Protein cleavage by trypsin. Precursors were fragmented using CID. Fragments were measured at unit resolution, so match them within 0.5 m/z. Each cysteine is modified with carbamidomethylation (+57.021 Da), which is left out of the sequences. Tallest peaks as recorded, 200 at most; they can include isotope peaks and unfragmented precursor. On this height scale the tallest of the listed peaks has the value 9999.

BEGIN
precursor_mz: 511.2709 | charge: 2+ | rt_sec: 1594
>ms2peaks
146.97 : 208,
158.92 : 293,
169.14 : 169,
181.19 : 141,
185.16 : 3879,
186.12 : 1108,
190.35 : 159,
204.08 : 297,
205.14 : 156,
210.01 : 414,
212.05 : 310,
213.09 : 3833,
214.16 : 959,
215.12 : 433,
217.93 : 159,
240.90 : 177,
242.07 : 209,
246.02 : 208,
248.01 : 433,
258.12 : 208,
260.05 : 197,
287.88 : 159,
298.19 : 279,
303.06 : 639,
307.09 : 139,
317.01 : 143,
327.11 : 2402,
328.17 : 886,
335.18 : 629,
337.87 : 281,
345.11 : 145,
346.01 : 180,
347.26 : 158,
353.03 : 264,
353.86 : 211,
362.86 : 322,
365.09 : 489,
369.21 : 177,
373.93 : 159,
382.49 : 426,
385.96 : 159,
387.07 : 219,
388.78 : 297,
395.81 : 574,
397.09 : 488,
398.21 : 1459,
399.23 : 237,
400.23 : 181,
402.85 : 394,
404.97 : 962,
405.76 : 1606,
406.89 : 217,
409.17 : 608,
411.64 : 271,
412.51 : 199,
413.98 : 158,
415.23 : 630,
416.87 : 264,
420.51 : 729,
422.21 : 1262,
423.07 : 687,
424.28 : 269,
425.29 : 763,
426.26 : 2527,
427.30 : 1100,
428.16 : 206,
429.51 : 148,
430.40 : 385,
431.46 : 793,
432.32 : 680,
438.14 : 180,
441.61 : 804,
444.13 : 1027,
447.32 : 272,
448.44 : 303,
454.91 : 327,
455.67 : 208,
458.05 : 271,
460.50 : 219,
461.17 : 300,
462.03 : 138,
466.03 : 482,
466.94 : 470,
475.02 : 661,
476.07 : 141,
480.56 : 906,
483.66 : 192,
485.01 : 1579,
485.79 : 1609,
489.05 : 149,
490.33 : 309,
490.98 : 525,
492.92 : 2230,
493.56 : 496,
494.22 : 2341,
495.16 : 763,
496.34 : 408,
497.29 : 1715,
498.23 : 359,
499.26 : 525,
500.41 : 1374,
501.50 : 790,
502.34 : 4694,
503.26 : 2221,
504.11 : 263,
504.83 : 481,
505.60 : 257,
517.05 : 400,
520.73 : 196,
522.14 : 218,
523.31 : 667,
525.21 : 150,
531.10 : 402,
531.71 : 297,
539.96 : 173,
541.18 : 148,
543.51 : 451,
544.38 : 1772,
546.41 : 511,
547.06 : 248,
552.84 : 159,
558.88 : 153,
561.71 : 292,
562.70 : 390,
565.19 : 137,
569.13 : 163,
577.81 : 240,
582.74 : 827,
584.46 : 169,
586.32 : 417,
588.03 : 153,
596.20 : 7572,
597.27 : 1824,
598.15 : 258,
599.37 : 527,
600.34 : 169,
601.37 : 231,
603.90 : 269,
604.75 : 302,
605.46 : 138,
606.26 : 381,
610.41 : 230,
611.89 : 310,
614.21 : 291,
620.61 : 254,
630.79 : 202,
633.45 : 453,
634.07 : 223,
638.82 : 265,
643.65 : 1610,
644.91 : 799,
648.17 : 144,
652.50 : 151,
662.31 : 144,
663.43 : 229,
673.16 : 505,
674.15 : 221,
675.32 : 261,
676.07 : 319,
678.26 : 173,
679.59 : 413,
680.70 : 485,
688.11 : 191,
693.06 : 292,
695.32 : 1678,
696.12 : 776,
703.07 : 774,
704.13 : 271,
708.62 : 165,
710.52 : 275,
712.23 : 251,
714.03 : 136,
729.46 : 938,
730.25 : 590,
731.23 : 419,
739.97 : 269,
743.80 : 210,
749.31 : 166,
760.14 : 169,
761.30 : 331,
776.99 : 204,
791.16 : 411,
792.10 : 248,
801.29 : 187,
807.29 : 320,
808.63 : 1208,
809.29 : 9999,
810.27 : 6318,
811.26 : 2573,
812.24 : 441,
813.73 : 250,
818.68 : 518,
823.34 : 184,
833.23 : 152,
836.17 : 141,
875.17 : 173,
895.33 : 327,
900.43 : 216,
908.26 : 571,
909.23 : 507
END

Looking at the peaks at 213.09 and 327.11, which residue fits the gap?
The peaks are 114.02 apart, matching asparagine (N) with residue mass 114.04.

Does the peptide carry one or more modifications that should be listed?
No modifications to list.

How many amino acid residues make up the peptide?
10 residues long.

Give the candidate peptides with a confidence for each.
{"IVNVSSSMGK": "99%"}

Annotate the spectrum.
146.97 (y1), 185.16 (a2), 204.08 (y2), 213.09 (b2), 327.11 (b3), 335.18 (y3), 398.21 (a4), 409.17 (b4-NH3), 422.21 (y4), 426.26 (b4), 502.34 (precursor-H2O^2+), 596.20 (y6), 597.27 (y6 13C), 695.32 (y7), 809.29 (y8), 810.27 (y8 13C)

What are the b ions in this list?
b2, b3 and b4.